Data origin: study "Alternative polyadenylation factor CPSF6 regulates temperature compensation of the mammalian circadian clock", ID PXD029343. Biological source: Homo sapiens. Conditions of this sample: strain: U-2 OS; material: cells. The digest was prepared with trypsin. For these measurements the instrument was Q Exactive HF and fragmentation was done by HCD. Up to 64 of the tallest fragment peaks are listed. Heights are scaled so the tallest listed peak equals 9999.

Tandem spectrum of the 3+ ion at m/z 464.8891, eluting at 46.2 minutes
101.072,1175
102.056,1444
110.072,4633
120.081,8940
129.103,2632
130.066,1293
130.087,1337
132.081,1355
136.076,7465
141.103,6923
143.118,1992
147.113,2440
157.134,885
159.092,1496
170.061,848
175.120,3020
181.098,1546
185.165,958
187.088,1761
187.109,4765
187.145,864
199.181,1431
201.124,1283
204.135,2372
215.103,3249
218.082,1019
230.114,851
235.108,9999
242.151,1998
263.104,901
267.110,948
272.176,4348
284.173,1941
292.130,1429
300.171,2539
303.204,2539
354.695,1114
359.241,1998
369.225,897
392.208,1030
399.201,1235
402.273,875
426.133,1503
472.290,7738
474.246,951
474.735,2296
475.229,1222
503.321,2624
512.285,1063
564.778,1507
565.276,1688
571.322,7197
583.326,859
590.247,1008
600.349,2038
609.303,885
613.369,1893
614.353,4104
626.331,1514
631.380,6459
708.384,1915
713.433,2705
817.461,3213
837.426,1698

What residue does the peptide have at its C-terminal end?
Lysine, symbol K.

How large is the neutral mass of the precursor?
With 1.00728 as the proton mass, (m/z − 1.00728) × 3 = 1391.645 Da.

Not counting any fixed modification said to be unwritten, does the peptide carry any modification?
Yes, it carries oxidation on M1.

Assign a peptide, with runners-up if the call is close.
M(+15.99)DYVEINIDHK
Match confidence: 99%

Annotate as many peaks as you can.
147.113: y(1) +K
284.173: y(2) +H
399.201: y(3) +D
512.285: y(4) +I
626.331: y(5) +N
426.133: b(3) +M(+15.99)DY
129.103: y(1)-H2O
130.087: y(1)-NH3
609.303: y(5)-NH3
590.247: b(5)-CH4SO
102.056: Imm-E
110.072: Imm-H
136.076: Imm-Y
Apparently also in the isolation window: LWQTVVGK (2+), giving y(2) 204.135, b(2) 300.171, y(3) 303.204, y(4) 402.273, y(5) 503.321, y(6) 631.380, y(7) 817.461